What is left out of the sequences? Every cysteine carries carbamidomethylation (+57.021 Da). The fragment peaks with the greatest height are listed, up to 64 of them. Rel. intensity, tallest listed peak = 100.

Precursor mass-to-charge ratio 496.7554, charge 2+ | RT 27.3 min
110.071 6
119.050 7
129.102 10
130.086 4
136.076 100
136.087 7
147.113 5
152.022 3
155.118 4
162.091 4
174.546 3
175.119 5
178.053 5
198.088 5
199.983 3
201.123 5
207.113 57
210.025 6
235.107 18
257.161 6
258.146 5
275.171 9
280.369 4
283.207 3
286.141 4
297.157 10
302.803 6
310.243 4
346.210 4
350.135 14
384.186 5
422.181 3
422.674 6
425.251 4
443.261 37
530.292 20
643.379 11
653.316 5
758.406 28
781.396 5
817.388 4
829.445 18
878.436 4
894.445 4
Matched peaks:
  129.102 y1-H2O
  130.086 y1-NH3
  136.076 immonium Y
  147.113 y1
  201.123 internal LS
  207.113 a2
  235.107 b2
  257.161 y2-H2O
  258.146 y2-NH3
  275.171 y2
  297.157 internal PAQ
  346.210 y3
  350.135 b3
  384.186 internal SPAQ
  425.251 y4-H2O
  443.261 y4
  530.292 y5
  643.379 y6
  758.406 y7
  829.445 y8
ID: YADLSPAQK - 99%
Mods: none
Theoretical neutral mass: 991.4975 Da
Precursor error: -1.2 ppm
Share of listed intensity explained: 77%
Stretches of unproven order: none

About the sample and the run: Peptides were generated by digestion with trypsin.